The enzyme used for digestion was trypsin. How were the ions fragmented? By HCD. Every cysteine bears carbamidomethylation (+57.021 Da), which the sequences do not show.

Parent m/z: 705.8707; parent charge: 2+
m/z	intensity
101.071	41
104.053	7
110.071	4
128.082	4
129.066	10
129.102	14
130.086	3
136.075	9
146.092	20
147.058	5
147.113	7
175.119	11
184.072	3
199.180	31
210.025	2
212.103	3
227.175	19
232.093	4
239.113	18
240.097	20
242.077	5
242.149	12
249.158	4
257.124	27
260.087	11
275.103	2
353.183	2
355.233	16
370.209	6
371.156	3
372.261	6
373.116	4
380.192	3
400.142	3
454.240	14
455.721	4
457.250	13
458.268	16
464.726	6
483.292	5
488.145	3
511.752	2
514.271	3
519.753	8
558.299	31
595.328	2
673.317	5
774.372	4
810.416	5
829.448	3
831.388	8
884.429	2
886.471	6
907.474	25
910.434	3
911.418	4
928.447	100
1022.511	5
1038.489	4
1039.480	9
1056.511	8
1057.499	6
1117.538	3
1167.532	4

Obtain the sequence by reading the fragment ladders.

The precursor at m/z 705.8707 with charge 2+ has a neutral mass of 1409.727 Da.

The y ions, taken from the C-terminus, build up from water plus a proton (19.018):
y1 175.119: +156.101 = R
y? 457.250: +282.131 = a gap, not read here
y? 558.299: +101.049 = T
y? 774.372: +216.073 = possibly D + T, or E + S
y? 831.388: +57.016 = G
y? 928.447: +97.059 = P
y? 1056.511: +128.064 = Q
What remains between the final y ion and the whole peptide (MH+)? 354.22 = a gap, not read here

b series read N-terminus first; origin at a proton (1.007):
b2 227.175: +226.168 = maybe L/I + L/I
b3 355.233: +128.058 = Q
b4 483.292: +128.059 = Q

That gives <gap 226.168>QQPG<gap 216.073>T<gap 282.131>R; these steps do not settle the rest.

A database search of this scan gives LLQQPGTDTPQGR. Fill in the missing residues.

LL accounts for the 226.168 gap (calc. 226.168).
TD accounts for the 216.073 gap (calc. 216.075).
PQG accounts for the 282.131 gap (calc. 282.133).
Peptide mass: 1409.726 Da (calculated).

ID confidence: 99%
Labelled peaks: imm. Q at 101.071 | y1 at 175.119 | a2 at 199.180 | b2 at 227.175 | internal LQ at 242.149 | internal QQ at 257.124 | b3 at 355.233 | internal LQQ at 370.209 | internal PGTD at 371.156 | y9-H2O²⁺ at 455.721 | y4 at 457.250 | y9²⁺ at 464.726 | b4 at 483.292 | y10-H2O²⁺ at 519.753 | y5 at 558.299 | y7 at 774.372 | y8 at 831.388 | y9-H2O at 910.434 | y9-NH3 at 911.418 | y9 at 928.447 | y10-H2O at 1038.489 | y10-NH3 at 1039.480 | y10 at 1056.511 | y11-NH3 at 1167.532